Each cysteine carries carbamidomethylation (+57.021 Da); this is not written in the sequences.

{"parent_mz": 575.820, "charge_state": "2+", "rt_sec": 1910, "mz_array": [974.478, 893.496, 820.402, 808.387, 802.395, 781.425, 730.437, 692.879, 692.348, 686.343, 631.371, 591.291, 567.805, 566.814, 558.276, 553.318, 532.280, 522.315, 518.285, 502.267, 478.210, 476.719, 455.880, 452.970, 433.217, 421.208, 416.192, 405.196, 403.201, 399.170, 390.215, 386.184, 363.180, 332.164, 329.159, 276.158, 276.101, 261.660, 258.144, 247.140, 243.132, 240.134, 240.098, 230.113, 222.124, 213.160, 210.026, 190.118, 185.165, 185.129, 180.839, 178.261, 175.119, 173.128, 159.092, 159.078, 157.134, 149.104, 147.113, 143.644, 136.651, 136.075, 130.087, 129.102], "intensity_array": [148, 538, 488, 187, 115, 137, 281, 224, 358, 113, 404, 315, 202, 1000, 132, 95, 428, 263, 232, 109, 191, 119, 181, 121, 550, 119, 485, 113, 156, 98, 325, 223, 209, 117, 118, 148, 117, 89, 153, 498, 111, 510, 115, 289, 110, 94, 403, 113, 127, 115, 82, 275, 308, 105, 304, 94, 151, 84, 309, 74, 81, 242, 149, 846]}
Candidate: EKYVLLEEK (prob. 99%)
Theoretical neutral mass: 1149.6281 Da | Source protein: Alpha-2-macroglobulin receptor-associated protein (Lrpap1, P55302) | Location: 325-333 | Species: Mus musculus | Residues whose order the peaks leave open: E1-K2
Annotated peaks: [(147.113, "y1"), (276.158, "y2"), (405.196, "y3"), (518.285, "y4"), (631.371, "y5"), (730.437, "y6"), (893.496, "y7"), (258.144, "b2"), (421.208, "b3"), (129.102, "y1-H2O"), (130.087, "y1-NH3"), (240.134, "b2-H2O"), (403.201, "b3-H2O"), (502.267, "b4-H2O"), (566.814, "p-H2O++"), (136.075, "immonium Y")]
Apparently also in the isolation window: IAM[Oxidation]QTLDMGR, 2+, precursor 576.28. Ions: y1 175.119, b2 185.129, b3 332.164, y3 363.180, y4 478.210, y5 591.291, y7 820.402

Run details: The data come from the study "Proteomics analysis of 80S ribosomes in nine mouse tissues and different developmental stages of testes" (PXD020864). Sample organism: Mus musculus. For digestion, trypsin was used. MS/MS on Orbitrap Fusion Lumos, fragmentation by HCD.